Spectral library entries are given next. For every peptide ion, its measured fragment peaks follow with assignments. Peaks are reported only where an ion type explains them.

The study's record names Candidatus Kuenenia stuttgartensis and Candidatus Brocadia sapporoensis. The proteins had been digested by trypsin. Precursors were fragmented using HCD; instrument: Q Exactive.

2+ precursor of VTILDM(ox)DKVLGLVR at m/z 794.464
173.129 37 a2
175.120 66 y1
183.114 40 b2-H2O
201.124 100 b2
274.188 15 y2
296.198 95 b3-H2O
314.208 20 b3
342.205 17 internal ILD
444.296 36 y4
557.380 39 y5
605.862 28 y11-CH4SO^2
637.863 27 y11^2
656.449 42 y6
662.405 22 y12-CH4SO^2
694.409 19 y12^2
762.467 32 precursor-CH4SO^2
784.546 49 y7
899.575 30 y8
982.610 32 y9-CH4SO
1097.636 76 y10-CH4SO
1161.636 23 y10
1210.721 40 y11-CH4SO
1274.729 15 y11
1323.806 15 y12-CH4SO
Confidence: 99%

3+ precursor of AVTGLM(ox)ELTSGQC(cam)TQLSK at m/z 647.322
143.118 100 a2
145.061 11 internal SG
147.113 22 y1
159.077 8 internal TG
171.077 8 internal TS-H2O
171.113 50 b2
173.129 10 internal VT-CO
186.088 13 internal GQ
189.087 8 internal TS
197.130 7 internal LT-H2O
201.124 13 internal VT
215.140 14 internal LT
216.135 7 y2-H2O
230.114 13 internal TQ
234.146 44 y2
243.134 8 internal EL
259.075 6 internal M(ox)E-H2O
261.128 6 internal LM(ox)
272.160 23 b3
273.120 9 internal SGQ
277.087 23 internal M(ox)E
311.172 6 b4-H2O
343.199 6 internal TQL
347.230 26 y3
372.137 6 internal QC(cam)T-H2O
390.146 10 internal QC(cam)T
390.173 10 internal LM(ox)E
419.198 13 internal TGLM(ox)
447.194 8 internal GLM(ox)E
458.265 9 y4-NH3
475.291 13 y4
576.339 28 y5
700.337 9 b7-H2O
718.348 15 b7
736.369 44 y6
847.402 8 y7-NH3
864.428 8 y7
904.421 6 y8-NH3
921.449 23 y8
1008.480 25 y9
1092.508 6 y10-NH3
1109.531 20 y10
Confidence: 99%

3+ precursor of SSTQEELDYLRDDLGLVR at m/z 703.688
147.077 23 a2
157.061 9 b2-H2O
171.113 10 internal LG
175.072 19 b2
175.120 63 y1
201.124 14 internal LD-CO
212.104 31 internal TQ-H2O
215.140 24 internal EL-CO
229.118 12 internal LD
230.114 35 internal TQ
231.062 11 internal DD
243.135 9 internal EL
257.162 12 y2-NH3
258.109 31 b3-H2O
444.297 11 y4
472.272 8 y8^2
557.379 80 y5
610.346 100 y10^2
667.859 45 y11^2
672.409 19 y6
724.401 51 y12^2
779.921 13 y13-H2O^2
787.437 13 y7
788.923 57 y13^2
844.436 22 y14-H2O^2
853.444 83 y14^2
908.471 13 y15-H2O^2
908.965 50 y15-NH3^2
917.471 27 y15^2
926.514 9 y8-NH3
967.997 21 y16^2
1149.505 10 b10-NH3
Confidence: 99%

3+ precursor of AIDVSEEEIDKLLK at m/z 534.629
129.103 37 y1-H2O
130.087 16 y1-NH3
147.113 23 y1
157.134 100 a2
169.098 3 internal VS-H2O
185.129 19 b2
187.109 62 internal VS
187.144 7 y3^2
189.088 11 internal SE-CO
199.072 3 internal SE-H2O
199.182 8 internal LL-CO
201.124 7 internal ID-CO
215.104 19 internal DV
217.082 16 internal SE
227.176 3 internal LL
229.119 6 internal ID
241.083 3 internal EE-H2O
244.130 6 internal DK
259.093 6 internal EE
260.198 13 y2
284.125 5 internal DVS-H2O
300.155 7 b3
302.135 5 internal DVS
346.124 5 internal SEE
357.215 4 internal IDK
373.283 9 y3
470.302 4 internal IDKL
475.171 6 internal SEEE
501.377 9 y4
602.328 7 y10^2
616.405 6 y5
728.386 4 b13^2
729.493 7 y6
858.534 7 y7
987.576 9 y8
1116.624 3 y9
1203.650 11 y10
Confidence: 99%

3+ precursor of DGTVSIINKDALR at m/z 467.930
145.061 37 a2
158.093 19 y1-NH3
173.056 27 b2
175.120 85 y1
256.094 35 b3-H2O
274.104 34 b3
358.709 29 y6^2
359.243 53 y3
415.249 35 y7^2
474.269 56 y4
515.311 50 y9^2
602.365 40 y5
716.408 100 y6
829.493 68 y7
Confidence: 99%

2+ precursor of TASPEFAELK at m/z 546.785
84.045 19 immonium E-H2O
84.082 36 immonium K-NH3
86.097 94 immonium L/I
102.056 15 immonium E
120.081 27 immonium F
129.103 50 y1-H2O
130.087 21 y1-NH3
145.098 100 a2
147.113 30 y1
157.098 17 internal SP-CO
159.077 8 internal AS
167.082 5 internal SP-H2O
173.093 84 b2
185.093 13 internal SP
199.109 14 internal PE-CO
201.087 8 internal AE
219.114 6 internal FA
227.103 22 internal PE
260.125 9 b3
260.198 26 y2
296.125 8 internal SPE-H2O
314.138 6 internal SPE
348.157 11 internal EFA
371.232 5 y3-H2O
374.172 11 internal PEF
389.241 6 y3
417.225 30 y7^2
445.210 6 internal PEFA
460.279 10 y4
574.253 12 internal PEFAE
607.348 20 y5
687.342 5 internal PEFAEL
736.390 16 y6
833.442 20 y7
920.478 11 y8
Confidence: 99%